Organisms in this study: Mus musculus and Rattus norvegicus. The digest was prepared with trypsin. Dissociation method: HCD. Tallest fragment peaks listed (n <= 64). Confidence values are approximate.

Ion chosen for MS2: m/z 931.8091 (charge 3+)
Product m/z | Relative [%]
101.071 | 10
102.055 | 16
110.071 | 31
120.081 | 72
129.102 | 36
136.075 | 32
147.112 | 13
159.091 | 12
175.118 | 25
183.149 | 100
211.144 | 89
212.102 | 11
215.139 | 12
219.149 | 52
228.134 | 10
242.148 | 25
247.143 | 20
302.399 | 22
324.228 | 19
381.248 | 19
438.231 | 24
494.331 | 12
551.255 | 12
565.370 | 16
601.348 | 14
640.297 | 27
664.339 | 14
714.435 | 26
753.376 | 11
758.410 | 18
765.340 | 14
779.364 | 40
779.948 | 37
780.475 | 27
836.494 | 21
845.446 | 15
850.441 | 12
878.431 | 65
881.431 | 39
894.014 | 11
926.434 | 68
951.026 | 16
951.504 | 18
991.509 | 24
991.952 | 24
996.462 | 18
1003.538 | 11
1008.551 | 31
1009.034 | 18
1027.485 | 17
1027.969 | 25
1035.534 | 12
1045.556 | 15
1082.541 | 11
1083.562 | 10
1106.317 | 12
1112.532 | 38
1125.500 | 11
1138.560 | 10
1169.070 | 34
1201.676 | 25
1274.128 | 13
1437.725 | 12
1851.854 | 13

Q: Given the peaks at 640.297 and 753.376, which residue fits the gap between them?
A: Gap of 113.079 observed, consistent with residue mass 113.084 for leucine or isoleucine (L/I).

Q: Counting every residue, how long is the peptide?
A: Its length is 27 residues.

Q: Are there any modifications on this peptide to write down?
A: Yes, it is modified: deamidation on N18.

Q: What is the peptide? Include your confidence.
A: FVPIIGLAMPLSGKDEEN[Deamidated]GAISDFSGK
Match confidence: high, 99%

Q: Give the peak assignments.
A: y1 +K (147.112) | y4 +FSG (438.231) | y6 +SD (640.297) | y7 +I (753.376) | y9 +GA (881.431) | y10 +N[Deamidated] (996.462) | y11 +E (1125.500) | y18 (1851.854) | y18^2 (926.434) | y19^2 +M (991.952) | y20^2 +A (1027.485) | y22^2 +GL (1112.532) | y23^2 +I (1169.070) | y25^2 +PI (1274.128) | b2 +FV (247.143) | y1-H2O (129.102) | a2 (219.149) | GLA internal (242.148) | PII internal (324.228) | PIIG internal (381.248) | PIIGL internal (494.331) | PIIGLA internal (565.370) | imm. E (102.055) | imm. F (120.081) | y20^2 iso1 (1027.969)

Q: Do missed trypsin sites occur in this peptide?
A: Yes, 1; the enzyme did not cut after K14.

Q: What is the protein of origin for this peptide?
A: Sacsin (Sacs, Q9JLC8, Mus musculus), residues 416 to 442.

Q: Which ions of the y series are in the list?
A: y1, y4, y6, y7, y9, y10, y11, y18, y19, y20, y22, y23 and y25.

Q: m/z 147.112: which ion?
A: m/z 147.112 corresponds to y1, i.e. the last residue (K), charge 1+.